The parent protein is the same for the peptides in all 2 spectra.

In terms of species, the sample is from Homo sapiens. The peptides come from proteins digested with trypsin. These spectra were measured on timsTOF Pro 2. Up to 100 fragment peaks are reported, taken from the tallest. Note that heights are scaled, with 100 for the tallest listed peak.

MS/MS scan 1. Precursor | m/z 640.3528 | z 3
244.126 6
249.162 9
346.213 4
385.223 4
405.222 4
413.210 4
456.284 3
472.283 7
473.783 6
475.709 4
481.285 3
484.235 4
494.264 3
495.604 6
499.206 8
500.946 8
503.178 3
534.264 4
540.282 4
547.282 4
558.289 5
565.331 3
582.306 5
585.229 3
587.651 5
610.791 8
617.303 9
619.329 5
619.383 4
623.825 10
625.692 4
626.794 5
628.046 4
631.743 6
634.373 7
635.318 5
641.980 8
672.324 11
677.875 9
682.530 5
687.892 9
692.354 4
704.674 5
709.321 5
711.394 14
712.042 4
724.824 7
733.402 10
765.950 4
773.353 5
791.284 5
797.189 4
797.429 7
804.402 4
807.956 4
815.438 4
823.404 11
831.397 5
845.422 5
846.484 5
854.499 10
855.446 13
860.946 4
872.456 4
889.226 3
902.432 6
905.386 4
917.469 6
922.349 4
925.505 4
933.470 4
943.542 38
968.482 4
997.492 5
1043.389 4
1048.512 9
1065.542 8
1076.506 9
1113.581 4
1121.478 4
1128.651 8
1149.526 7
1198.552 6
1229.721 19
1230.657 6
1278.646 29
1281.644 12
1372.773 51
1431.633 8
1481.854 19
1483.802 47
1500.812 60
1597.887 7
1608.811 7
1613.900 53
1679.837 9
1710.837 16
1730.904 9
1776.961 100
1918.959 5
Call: AAYLQE[+14.0157]TGKPLDETLKK
Est. probability: 90%
Labelled peaks: 547.282 b5, 672.324 b6-H2O, 677.875 y12-H2O²⁺, 733.402 y6, 846.484 y7, 943.542 y8, 1128.651 y10, 1229.721 y11, 1372.773 y12, 1483.802 y13-NH3, 1500.812 y13, 1613.900 y14, 1776.961 y15

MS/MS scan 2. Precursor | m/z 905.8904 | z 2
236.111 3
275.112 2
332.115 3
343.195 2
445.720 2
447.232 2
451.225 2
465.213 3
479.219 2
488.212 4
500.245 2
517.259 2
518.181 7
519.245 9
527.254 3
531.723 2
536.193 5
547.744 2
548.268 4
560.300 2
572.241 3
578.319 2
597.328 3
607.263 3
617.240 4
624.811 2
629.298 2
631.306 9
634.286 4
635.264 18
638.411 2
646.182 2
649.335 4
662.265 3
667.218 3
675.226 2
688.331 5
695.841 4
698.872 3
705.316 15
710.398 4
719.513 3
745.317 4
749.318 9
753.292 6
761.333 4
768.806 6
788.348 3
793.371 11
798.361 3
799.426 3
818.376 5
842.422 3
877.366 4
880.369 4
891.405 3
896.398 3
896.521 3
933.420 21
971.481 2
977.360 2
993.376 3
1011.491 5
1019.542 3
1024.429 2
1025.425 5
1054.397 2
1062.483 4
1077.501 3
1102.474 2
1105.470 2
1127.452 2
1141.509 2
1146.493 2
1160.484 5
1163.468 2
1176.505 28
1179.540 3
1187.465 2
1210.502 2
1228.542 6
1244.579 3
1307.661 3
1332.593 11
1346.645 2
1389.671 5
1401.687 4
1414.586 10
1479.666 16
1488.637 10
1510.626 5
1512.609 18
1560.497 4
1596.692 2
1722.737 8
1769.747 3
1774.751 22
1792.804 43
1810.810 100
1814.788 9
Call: SEDFGVNEDLADSDARA
Est. probability: 99%
Labelled peaks: 332.115 b3, 518.181 b5-H2O, 519.245 y5, 536.193 b5, 629.298 y12-H2O²⁺, 634.286 y6, 635.264 b6, 705.316 y7, 749.318 b7, 933.420 y9, 993.376 b9, 1062.483 y10, 1160.484 b11-NH3, 1176.505 y11, 1332.593 y13, 1479.666 y14

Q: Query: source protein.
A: Annexin A1 (ANXA1, P04083).

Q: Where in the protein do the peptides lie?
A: AAYLQETGKPLDETLKK (82-98), SEDFGVNEDLADSDARA (189-205).

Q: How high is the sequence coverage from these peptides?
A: Covered: 34 of 346 residues = 10%.